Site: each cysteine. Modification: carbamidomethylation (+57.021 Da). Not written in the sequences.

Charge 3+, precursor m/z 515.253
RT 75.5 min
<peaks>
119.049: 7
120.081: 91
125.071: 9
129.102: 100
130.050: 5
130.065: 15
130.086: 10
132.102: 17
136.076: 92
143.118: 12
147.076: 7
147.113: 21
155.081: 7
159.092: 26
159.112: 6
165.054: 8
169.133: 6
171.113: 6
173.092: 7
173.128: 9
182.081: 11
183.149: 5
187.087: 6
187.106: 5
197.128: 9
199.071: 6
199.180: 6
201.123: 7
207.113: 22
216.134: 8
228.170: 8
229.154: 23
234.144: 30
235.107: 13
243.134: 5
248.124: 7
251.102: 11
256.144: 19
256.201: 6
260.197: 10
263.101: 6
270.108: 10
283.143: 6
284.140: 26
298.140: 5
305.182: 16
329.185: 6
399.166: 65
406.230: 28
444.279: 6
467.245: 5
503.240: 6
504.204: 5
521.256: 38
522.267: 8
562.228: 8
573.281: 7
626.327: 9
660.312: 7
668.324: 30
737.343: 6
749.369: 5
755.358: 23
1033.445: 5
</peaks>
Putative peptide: VKPWDYSFDTASK, confident
Molecular formula: C72H102N16O22
Calculated monoisotopic mass: 1542.7355 Da
Intensity explained: 72%
Bonds covered: 10 of 12
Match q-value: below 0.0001
Protein match: glycogenin glucosyltransferase (gyg1a, Q803Q1)
Location: 217-229
Measured neutral mass: 1542.737 Da
Order taken from the database: V1-K2, P3-W4
Fragment ions:
120.081	imm(F)
129.102	y1-H2O
130.086	y1-NH3
136.076	imm(Y)
147.113	y1
155.081	int TA-H2O
159.092	imm(W)
173.092	int TA
207.113	int SF-CO
216.134	y2-H2O
228.170	b2
234.144	y2
235.107	int SF
251.102	int YS
256.144	int PW-CO
263.101	int FD
284.140	int PW
305.182	y3
399.166	int PWD
406.230	y4
503.240	y5-H2O
521.256	y5
562.228	int PWDY
626.327	b5
668.324	y6
737.343	y7-H2O
755.358	y7
1033.445	y9

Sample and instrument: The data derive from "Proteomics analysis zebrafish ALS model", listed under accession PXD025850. The specimen is from Danio rerio. Experimental condition: material: whole larvae; time: 6 days post fertilization. Proteins were digested with trypsin. Mass spectrometer: Q Exactive.